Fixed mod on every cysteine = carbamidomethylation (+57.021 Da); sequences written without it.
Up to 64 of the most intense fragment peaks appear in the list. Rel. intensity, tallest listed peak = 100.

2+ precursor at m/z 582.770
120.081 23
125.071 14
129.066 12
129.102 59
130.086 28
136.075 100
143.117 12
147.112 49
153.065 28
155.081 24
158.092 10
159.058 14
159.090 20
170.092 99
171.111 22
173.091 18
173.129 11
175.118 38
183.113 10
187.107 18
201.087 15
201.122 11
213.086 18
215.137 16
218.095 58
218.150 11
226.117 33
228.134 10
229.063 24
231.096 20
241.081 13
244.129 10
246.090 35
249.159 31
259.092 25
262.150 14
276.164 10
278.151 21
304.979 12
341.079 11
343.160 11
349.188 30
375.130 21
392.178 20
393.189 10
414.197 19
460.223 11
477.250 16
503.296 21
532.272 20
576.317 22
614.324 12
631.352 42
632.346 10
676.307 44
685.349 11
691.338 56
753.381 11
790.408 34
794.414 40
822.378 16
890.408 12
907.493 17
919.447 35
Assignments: y1-H2O+ = 129.102; a2+ = 218.095; y6+ = 691.338; y1+ = 147.112; b2+ = 246.090; y8+ = 919.447; y7+ = 790.408; y3+ = 349.188; y1-NH3+ = 130.086; b2-NH3+ = 229.063; y5+ = 576.317; b3+ = 375.130; y2+ = 278.151; internal DVQA = 414.197; y4+ = 477.250; internal DVQ = 343.160; y8++ = 460.223
Assignment: NMEVDVQAMK
ID confidence: confident, 99%
Alternative assignments: none
Calculated monoisotopic mass: 1163.5315 Da; Explained intensity: 34%; Bonds covered: 8 of 9; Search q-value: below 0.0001; Protein: Sphingosine-1-phosphate lyase 1 (Sgpl1, Q8R0X7); Residues: 264-273; Organism: Mus musculus

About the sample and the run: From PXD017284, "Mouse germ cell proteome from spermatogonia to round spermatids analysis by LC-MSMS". Species: Mus musculus. Recorded for this sample: material: male germ cells; fraction: fraction 1. The enzyme used for digestion was trypsin. The spectra come from Q Exactive HF, and fragmentation was by HCD.